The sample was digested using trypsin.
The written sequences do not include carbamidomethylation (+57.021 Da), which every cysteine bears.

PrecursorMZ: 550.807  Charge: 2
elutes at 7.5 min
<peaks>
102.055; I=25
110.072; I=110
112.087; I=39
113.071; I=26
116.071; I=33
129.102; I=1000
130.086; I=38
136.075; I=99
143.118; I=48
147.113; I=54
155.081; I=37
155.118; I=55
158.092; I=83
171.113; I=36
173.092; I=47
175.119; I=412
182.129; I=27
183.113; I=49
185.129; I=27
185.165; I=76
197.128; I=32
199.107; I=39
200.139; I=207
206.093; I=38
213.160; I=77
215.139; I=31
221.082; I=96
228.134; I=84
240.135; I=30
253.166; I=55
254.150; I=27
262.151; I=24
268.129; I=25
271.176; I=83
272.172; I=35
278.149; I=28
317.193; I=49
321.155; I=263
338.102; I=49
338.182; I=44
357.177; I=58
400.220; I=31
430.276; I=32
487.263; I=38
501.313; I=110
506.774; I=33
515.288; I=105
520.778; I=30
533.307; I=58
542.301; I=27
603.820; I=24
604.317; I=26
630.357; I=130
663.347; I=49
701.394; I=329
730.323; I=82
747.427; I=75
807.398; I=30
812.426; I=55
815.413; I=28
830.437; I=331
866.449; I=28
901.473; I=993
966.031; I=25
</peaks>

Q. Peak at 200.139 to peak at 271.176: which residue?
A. Taking the difference yields 71.037, in agreement with alanine (A), residue mass 71.037.

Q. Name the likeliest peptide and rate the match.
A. {"AKAEAEAIAAR": "99%"}

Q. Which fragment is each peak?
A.
- y9, 901.473
- y1, 175.119
- y8, 830.437
- y7, 701.394
- b2, 200.139
- y6, 630.357
- y5, 501.313
- y10^2, 515.288
- y1-NH3, 158.092
- b3, 271.176
- b3-H2O, 253.166
- y8-H2O, 812.426
- b2-NH3, 183.113
- y3, 317.193
- imm(R-NH3), 112.087
- y10-NH3^2, 506.774
- y4, 430.276
- b4, 400.220
- b3-NH3, 254.150
- internal AI, 185.129
- b2-H2O, 182.129
- imm(E), 102.055

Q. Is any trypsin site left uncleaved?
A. Yes; the enzyme missed 1, after K2.

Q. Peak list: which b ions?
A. b2, b3 and b4.

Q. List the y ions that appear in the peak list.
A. y1, y3, y4, y5, y6, y7, y8, y9 and y10.

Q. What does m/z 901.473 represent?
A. The peak at m/z 901.473 is y9: the last 9 residues (AEAEAIAAR), charge 1+.